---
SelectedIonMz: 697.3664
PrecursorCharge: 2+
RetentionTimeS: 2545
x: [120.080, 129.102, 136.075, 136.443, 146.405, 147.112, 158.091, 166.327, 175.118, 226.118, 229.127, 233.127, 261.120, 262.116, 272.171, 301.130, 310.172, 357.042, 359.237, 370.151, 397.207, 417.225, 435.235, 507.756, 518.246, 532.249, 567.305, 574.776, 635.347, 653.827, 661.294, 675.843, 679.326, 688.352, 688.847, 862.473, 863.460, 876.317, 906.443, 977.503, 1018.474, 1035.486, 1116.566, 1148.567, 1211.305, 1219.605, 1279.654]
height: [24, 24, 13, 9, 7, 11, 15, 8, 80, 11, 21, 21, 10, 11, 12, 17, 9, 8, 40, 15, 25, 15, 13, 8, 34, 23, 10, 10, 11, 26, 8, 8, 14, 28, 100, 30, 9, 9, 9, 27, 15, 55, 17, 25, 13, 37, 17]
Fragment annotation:
mz,ion
120.080,immonium F
136.075,immonium Y
158.091,y1-NH3
175.118,y1
229.127,y2-NH3
233.127,a2
261.120,b2
359.237,y3
417.225,b3
518.246,b8++
532.249,b4
567.305,y9++
635.347,y5
688.352,precursor-H2O++
688.847,precursor-NH3++
862.473,y7
906.443,b7
977.503,y8
1035.486,b8
1116.566,y9-NH3
1148.567,b9
1219.605,b10
Candidates, best first:
1) PYRDQVFEIAR (prob. 0.99)
Precursor mass error: +2.3 ppm; Share of listed intensity explained: 67%; Bonds covered: 8 of 10; Taxon: Caenorhabditis elegans; Neutral mass: 1392.718 Da; Termini: one end was not made by the enzyme; Residues whose order the peaks leave open: P1-Y2, Q5-V6

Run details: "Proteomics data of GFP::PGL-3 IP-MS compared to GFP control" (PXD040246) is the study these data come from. Material from Caenorhabditis elegans was analysed. Experimental condition: material: embryos; treatment: heat stress (26 °C); extract: GFP-Trap immunoprecipitation. For digestion, trypsin was used. Fragmentation: HCD; instrument: Orbitrap Exploris 480.